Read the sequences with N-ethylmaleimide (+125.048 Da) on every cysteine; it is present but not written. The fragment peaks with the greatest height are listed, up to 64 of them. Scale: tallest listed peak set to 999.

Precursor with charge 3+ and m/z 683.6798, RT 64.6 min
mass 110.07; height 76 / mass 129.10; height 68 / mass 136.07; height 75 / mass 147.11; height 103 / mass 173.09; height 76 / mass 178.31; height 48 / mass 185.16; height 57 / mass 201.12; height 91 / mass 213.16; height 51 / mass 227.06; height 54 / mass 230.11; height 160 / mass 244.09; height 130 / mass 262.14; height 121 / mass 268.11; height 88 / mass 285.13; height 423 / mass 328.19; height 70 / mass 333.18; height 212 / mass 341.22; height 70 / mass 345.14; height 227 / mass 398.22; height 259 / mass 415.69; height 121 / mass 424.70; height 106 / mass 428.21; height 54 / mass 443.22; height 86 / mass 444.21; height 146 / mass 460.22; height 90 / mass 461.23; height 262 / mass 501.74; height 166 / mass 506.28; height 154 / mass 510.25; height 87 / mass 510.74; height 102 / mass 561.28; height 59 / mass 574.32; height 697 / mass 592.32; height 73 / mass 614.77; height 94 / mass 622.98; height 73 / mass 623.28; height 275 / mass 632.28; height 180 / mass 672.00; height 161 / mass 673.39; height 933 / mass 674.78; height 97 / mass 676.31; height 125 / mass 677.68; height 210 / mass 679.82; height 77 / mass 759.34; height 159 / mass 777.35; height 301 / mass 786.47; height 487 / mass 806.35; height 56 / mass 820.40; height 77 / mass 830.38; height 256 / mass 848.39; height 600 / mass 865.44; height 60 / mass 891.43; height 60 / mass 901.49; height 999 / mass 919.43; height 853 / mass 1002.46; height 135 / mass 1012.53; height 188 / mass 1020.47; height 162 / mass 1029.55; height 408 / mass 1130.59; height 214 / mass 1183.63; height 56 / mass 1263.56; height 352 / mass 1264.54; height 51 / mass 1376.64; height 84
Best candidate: FHIYDTAATQDIVLQADK
Estimated probability: 0.99
Not ruled out: none in contention
Modified residues: none
Intensity explained: 92%
Bonds covered: 16 of 17
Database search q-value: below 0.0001
Measured neutral mass: 2048.018 Da
Peak labels: [(110.07, "immonium H"), (129.10, "y1-18"), (136.07, "immonium Y"), (147.11, "y1"), (173.09, "int. TA"), (185.16, "int. IV-28"), (213.16, "int. IV"), (230.11, "int. TQ"), (244.09, "int. QD"), (262.14, "y2"), (285.13, "b2"), (328.19, "int. DIV"), (333.18, "y3"), (341.22, "int. VLQ"), (345.14, "int. TQD"), (398.22, "b3"), (415.69, "b7-18^2+"), (424.70, "b7^2+"), (428.21, "int. LQAD"), (443.22, "y4-18"), (444.21, "y4-17"), (460.22, "b8^2+"), (461.23, "y4"), (501.74, "b9-18^2+"), (506.28, "y9-18^2+"), (510.74, "b9^2+"), (561.28, "b4"), (574.32, "y5"), (592.32, "y11-18^2+"), (623.28, "b11-18^2+"), (632.28, "b11^2+"), (673.39, "y6"), (676.31, "b5"), (677.68, "precursor-18^3+"), (679.82, "b12-18^2+"), (759.34, "b6-18"), (777.35, "b6"), (786.47, "y7"), (820.40, "a7"), (830.38, "b7-18"), (848.39, "b7"), (891.43, "a8"), (901.49, "y8"), (919.43, "b8"), (1002.46, "b9-18"), (1012.53, "y9-17"), (1020.47, "b9"), (1029.55, "y9"), (1130.59, "y10"), (1183.63, "y11-18"), (1263.56, "b11"), (1376.64, "b12")]

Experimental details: Species listed for the study: Yarrowia lipolytica and Rhodotorula toruloides. Sample details: strain: IFO0880; material: cells; method: label-free data-dependent acquisition, Orbitrap Fusion Lumos. Peptides were generated by digestion with trypsin. The data were collected using HCD fragmentation.